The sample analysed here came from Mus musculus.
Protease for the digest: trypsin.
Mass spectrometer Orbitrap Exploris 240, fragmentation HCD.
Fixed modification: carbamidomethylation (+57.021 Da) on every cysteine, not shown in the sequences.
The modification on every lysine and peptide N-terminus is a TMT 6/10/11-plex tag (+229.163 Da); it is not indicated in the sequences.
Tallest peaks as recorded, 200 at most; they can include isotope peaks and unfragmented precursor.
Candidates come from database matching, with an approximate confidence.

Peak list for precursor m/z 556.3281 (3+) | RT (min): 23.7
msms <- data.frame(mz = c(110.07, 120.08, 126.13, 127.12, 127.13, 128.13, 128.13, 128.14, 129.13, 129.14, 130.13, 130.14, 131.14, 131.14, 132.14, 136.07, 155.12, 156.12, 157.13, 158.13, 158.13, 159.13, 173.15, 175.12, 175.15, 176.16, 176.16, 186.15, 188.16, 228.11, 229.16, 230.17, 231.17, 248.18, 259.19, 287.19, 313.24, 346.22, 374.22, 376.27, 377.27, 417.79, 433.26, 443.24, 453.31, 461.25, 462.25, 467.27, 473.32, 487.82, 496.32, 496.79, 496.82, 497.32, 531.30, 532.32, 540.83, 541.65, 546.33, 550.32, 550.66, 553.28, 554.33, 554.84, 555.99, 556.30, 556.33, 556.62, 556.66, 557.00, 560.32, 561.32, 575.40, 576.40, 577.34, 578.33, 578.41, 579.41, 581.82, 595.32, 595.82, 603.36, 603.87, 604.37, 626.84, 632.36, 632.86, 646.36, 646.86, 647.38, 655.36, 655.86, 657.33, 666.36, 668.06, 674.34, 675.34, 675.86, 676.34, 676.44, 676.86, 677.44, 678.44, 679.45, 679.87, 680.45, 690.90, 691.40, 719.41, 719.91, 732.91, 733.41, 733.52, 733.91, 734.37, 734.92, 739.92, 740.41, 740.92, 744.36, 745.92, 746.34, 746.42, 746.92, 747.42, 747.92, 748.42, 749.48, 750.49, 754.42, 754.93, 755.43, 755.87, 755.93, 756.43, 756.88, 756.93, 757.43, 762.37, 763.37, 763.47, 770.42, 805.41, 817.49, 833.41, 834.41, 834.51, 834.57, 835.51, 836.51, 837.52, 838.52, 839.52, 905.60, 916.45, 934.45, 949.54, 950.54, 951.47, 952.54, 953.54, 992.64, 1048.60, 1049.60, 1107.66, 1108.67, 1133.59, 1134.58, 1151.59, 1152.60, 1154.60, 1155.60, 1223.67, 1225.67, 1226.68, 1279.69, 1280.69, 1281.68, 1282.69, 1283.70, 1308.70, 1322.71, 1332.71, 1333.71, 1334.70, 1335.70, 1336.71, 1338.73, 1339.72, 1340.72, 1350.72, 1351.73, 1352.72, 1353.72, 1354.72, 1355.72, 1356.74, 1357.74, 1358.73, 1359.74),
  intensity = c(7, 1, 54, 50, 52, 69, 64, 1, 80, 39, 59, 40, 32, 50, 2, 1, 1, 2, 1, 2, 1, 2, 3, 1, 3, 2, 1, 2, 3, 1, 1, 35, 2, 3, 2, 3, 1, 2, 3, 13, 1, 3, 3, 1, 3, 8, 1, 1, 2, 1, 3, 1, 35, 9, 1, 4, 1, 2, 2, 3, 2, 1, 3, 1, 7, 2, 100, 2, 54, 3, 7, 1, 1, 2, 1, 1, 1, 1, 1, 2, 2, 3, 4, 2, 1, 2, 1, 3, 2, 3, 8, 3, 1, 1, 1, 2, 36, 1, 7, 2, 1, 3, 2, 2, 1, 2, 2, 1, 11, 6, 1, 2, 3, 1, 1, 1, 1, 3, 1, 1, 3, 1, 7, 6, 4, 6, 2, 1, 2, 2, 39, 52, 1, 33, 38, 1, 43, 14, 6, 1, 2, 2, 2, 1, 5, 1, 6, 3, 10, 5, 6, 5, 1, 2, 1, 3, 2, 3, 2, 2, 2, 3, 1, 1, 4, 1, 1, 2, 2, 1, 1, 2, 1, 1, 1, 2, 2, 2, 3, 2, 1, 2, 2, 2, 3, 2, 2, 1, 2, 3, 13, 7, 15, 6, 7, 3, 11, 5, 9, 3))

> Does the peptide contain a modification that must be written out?
No, none to report.

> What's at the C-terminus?
K = lysine.

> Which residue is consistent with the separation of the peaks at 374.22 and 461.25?
It works out to 87.03, which fits serine (S) (residue mass 87.03).

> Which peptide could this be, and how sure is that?
GSSVDSATKK, 99%

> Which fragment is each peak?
[(556.33, "precursor^3+"), (129.13, "reporter ion"), (128.13, "reporter ion"), (128.13, "reporter ion"), (130.13, "reporter ion"), (556.66, "precursor^3+ M+1"), (126.13, "reporter ion"), (127.13, "reporter ion"), (131.14, "reporter ion"), (127.12, "reporter ion"), (130.14, "reporter ion"), (129.14, "reporter ion"), (675.34, "b5"), (230.17, "whole tag"), (496.82, "y5^2+"), (131.14, "reporter ion"), (376.27, "y1"), (497.32, "y5^2+ M+1"), (461.25, "b3"), (560.32, "b4"), (676.34, "b5 M+1"), (762.37, "b6"), (833.41, "b7"), (532.32, "a4"), (603.87, "y7^2+"), (1107.66, "y6"), (550.32, "precursor-H2O^3+"), (374.22, "b2"), (934.45, "b8"), (557.00, "precursor^3+ M+2"), (287.19, "b1"), (646.36, "b9^2+"), (417.79, "y3^2+"), (647.38, "y8^2+"), (554.33, "y6^2+"), (433.26, "a3"), (834.57, "y3"), (733.52, "y2"), (453.31, "y4^2+"), (992.64, "y5"), (690.90, "y9^2+"), (346.22, "a2"), (805.41, "a7"), (231.17, "whole tag M+1"), (132.14, "reporter ion M+1"), (646.86, "b9^2+ M+1"), (550.66, "precursor-H2O^3+ M+1"), (905.60, "y4"), (604.37, "y7^2+ M+1"), (259.19, "a1"), (763.37, "b6 M+1"), (487.82, "y5-H2O^2+"), (554.84, "y6^2+ M+1"), (377.27, "y1 M+1"), (443.24, "b3-H2O"), (834.41, "b7 M+1"), (561.32, "b4 M+1"), (657.33, "b5-H2O"), (744.36, "b6-H2O"), (128.14, "reporter ion"), (916.45, "b8-H2O"), (691.40, "y9^2+ M+1"), (1108.67, "y6 M+1"), (462.25, "b3 M+1")]

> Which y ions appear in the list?
y1, y2, y3, y4, y5, y6, y7, y8 and y9.

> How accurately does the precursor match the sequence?
The calculated m/z comes out at 556.3363, for an error of -14.7 ppm.

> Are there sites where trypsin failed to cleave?
It contains 1, located after K9.